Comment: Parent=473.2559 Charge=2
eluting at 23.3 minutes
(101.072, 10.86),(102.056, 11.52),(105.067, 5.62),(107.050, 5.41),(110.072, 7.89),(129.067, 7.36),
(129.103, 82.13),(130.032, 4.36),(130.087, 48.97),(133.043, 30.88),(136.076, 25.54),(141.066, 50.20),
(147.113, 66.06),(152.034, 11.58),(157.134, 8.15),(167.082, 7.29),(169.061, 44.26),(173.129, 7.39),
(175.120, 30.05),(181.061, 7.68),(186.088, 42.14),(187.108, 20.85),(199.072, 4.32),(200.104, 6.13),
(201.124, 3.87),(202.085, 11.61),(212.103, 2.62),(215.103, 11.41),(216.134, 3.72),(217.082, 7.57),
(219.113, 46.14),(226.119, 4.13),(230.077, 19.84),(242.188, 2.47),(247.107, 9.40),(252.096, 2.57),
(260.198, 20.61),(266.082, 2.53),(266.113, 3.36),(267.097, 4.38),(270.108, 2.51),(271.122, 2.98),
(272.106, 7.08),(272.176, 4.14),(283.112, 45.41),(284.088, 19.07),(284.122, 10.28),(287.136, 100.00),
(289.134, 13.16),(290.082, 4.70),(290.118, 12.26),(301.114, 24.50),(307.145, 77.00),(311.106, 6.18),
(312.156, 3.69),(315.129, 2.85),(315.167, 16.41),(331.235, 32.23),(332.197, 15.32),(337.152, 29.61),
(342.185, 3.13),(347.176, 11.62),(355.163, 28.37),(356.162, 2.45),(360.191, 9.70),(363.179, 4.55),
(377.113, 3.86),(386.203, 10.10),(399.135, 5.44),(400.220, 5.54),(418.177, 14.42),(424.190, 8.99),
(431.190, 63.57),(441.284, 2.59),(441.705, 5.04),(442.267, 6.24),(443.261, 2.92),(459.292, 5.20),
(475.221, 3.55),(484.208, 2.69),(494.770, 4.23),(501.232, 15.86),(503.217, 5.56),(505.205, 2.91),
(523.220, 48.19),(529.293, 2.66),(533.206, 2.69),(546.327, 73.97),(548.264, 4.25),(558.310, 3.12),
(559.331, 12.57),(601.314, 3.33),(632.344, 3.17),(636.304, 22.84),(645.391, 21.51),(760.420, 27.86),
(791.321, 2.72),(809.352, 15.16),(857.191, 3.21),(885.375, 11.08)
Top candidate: ANDVSQAIK (prob. 99%)
Elemental formula: C39H68N12O15
Calculated monoisotopic mass: 944.4927 Da
Intensity explained: 41%
Cleavages seen: 7 of 8
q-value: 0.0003
Observed mass: 944.497 Da
Order not shown by the fragments: A1-N2
Explained peaks:
101.072	immonium Q
129.103	y1-H2O
130.087	y1-NH3
147.113	y1
169.061	b2-NH3
186.088	b2
242.188	y2-H2O
260.198	y2
284.088	b3-NH3
287.136	int SQA
301.114	b3
315.167	int VSQ
331.235	y3
386.203	int VSQA
400.220	int SQAI
441.284	y4-H2O
442.267	y4-NH3
459.292	y4
529.293	y5-NH3
546.327	y5
645.391	y6
760.420	y7

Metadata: The digestion used trypsin. Data acquired on Q Exactive.